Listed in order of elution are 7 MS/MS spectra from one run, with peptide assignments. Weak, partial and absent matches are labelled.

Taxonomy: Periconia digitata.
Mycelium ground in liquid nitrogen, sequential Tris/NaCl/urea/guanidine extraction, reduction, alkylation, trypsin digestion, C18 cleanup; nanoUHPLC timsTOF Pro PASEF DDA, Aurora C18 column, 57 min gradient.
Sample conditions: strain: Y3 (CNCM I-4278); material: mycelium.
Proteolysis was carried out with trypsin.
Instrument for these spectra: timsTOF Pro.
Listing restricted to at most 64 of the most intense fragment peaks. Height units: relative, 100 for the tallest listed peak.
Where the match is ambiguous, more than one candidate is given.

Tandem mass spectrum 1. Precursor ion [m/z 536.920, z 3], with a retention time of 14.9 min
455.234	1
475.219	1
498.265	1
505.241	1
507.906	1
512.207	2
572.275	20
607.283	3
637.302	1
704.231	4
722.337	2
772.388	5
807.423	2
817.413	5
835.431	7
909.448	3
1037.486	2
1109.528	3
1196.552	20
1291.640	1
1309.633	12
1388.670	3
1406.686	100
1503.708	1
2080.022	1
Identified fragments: 1406.69 is y13+ | 572.28 is y5+ | 1196.55 is y11+ | 1309.63 is y12+ | 772.39 is y7+ | 909.45 is y8+ | 1388.67 is y13-H2O+ | 1109.53 is y10+ | 1037.49 is b10+ | 475.22 is y4+ | 455.23 is y8++ | 1291.64 is y12-H2O+ | 1503.71 is y14-H2O+
Interpretation: SDPISAEHSIPQGDR
ID confidence: 0.99
Molecular formula: C66H105N21O26
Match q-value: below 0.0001
Order not shown by the fragments: S1-D2, A6-E7, S9-I10, Q12-R15

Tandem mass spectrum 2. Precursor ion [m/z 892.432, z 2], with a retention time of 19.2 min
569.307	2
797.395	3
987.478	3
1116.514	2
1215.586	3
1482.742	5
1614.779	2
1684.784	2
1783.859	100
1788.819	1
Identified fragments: 987.48 is y9+ | 797.40 is b7+ | 1116.51 is y10+ | 1684.78 is y15+
Interpretation: VPETQLEPVSDAQDQK
ID confidence: 0.60

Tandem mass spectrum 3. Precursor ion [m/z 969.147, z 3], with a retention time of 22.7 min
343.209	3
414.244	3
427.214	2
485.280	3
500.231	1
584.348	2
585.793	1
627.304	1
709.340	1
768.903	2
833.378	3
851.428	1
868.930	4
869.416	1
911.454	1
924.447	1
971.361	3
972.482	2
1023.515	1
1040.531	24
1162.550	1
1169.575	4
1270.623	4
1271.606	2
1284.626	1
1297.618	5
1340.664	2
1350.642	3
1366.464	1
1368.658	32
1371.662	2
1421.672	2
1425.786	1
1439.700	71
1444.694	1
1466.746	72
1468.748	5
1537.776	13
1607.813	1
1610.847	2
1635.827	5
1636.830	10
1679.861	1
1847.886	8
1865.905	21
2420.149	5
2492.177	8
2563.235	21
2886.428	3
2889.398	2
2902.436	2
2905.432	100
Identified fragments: 2905.43 is parent+ | 1466.75 is y14+ | 1439.70 is b15+ | 1368.66 is b14+ | 1040.53 is b10+ | 1865.91 is b19+ | 2563.24 is b26+ | 1537.78 is y15+ | 1636.83 is b17+ M+1 | 2492.18 is b25+ | 1847.89 is b19-H2O+ | 1297.62 is b13+ | 1635.83 is b17+ | 1270.62 is y12+ | 1169.58 is y11+ | 868.93 is b18++ | 485.28 is y5+ | 414.24 is y4+ | 343.21 is y3+ | 1350.64 is b14-H2O+ | 584.35 is y6+ | 1340.66 is a14+ | 427.21 is int. EVTP | 1421.67 is b15-H2O+ | 1607.81 is a17+ | 924.45 is b19-H2O++ | 1679.86 is y17+ | 500.23 is b5-H2O+ | 627.30 is y12-NH3++
Interpretation: STEVTPKPAEGEAAAPVTEPTEEVAAPAR
ID confidence: 0.90
Molecular formula: C124H201N33O47
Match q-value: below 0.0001
Order not shown by the fragments: S1-E10, G11-E12, P16-V17, P20-E23, P27-R29

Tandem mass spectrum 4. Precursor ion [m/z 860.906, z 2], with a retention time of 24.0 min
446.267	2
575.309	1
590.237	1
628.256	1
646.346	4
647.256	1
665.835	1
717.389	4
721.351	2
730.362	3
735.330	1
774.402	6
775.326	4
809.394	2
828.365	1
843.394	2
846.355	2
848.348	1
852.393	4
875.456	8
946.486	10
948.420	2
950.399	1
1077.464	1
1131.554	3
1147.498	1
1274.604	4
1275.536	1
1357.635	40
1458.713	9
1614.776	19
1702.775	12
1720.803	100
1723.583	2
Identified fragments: 1720.80 is parent+ | 1357.64 is y14+ | 946.49 is y10+ | 1458.71 is y15+ | 875.46 is y9+ | 774.40 is y8+ | 775.33 is b7+ | 717.39 is y7+ | 646.35 is y6+ | 852.39 is parent-NH3++ | 1131.55 is y12+ | 846.36 is b8+ | 446.27 is y4+ | 721.35 is y15-NH3++ | 590.24 is b5+ | 1275.54 is b13+ | 575.31 is y5+ | 647.26 is b6+
Interpretation: FDTPEGQATGAAELTGR
ID confidence: 0.99
Molecular formula: C72H113N21O28
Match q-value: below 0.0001
Order not shown by the fragments: F1-D2, P4-E5, L14-R17

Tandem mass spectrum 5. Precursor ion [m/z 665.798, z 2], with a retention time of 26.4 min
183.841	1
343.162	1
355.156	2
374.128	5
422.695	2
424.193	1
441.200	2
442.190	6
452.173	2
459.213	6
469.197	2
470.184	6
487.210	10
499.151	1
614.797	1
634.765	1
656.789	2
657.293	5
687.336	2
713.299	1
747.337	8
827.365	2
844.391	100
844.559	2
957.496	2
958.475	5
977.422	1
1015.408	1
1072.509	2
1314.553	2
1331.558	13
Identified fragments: 844.39 is y7+ | 487.21 is b5+ | 747.34 is y6+ | 459.21 is a5+ | 470.18 is b5-NH3+ | 374.13 is b4+ | 657.29 is parent-NH3++ | 1072.51 is y9+ | 656.79 is parent-H2O++ | 469.20 is b5-H2O+ | 422.70 is y7++ | 827.37 is y7-NH3+
Interpretation: GSNDLPGDDVWR
ID confidence: 0.90
Molecular formula: C56H83N17O21
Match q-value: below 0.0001
Order not shown by the fragments: G1-N3, G7-R12

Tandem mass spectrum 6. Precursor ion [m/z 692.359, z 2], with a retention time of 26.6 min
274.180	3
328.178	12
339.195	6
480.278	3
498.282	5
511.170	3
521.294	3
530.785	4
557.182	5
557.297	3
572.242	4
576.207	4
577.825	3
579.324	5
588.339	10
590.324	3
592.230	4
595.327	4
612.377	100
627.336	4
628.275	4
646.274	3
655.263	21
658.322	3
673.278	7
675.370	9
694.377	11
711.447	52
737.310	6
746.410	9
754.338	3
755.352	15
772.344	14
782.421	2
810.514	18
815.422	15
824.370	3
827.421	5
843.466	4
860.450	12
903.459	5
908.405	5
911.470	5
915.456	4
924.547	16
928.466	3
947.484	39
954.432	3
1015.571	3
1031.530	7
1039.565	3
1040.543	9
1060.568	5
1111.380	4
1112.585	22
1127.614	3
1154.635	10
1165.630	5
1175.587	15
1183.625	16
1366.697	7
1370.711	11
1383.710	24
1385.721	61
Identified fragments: 612.38 is y5+ | 711.45 is y6+ | 1383.71 is parent+ | 655.26 is b7-H2O+ | 810.51 is y7+ | 924.55 is y8+ | 1183.63 is y11+ | 772.34 is b8+ | 673.28 is b7+ | 557.18 is b6-NH3+ | 1165.63 is y11-H2O+ | 1039.57 is y9+ | 754.34 is b8-H2O+ | 274.18 is y2+
Interpretation: EAGSDNVVPQLVR
ID confidence: 0.90
Molecular formula: C58H98N18O21
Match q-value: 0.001
Order not shown by the fragments: E1-A2, G3-S4, P9-L11, V12-R13

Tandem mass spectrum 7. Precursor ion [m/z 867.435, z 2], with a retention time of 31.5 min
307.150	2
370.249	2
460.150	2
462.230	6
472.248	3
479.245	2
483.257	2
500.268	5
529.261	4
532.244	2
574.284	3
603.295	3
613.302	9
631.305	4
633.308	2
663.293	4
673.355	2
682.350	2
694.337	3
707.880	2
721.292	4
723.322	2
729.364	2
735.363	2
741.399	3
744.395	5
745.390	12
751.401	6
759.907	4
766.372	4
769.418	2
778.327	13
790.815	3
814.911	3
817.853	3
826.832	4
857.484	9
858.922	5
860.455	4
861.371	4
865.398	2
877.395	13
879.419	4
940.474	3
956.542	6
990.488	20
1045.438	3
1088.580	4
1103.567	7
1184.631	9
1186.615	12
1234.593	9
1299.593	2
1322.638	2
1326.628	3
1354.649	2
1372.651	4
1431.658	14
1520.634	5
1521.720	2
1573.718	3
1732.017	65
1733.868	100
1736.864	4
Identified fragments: 1733.87 is parent+ | 990.49 is y9+ | 877.40 is y8+ | 778.33 is y7+ | 613.30 is b6-H2O+ | 857.48 is b8+ | 1234.59 is y11+ | 1103.57 is y10+ | 462.23 is y4+ | 956.54 is b9+ | 858.92 is parent-NH3++ | 500.27 is b5+ | 744.40 is b7+ | 631.31 is b6+ | 663.29 is y6+ | 1521.72 is y14+ | 532.24 is y5-NH3+
Interpretation: VLEASMIIVDNSEASR
ID confidence: 0.99
Molecular formula: C72H124N20O27S
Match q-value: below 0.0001
Order not shown by the fragments: V1-L2, E3-S5, N11-S12, E13-R16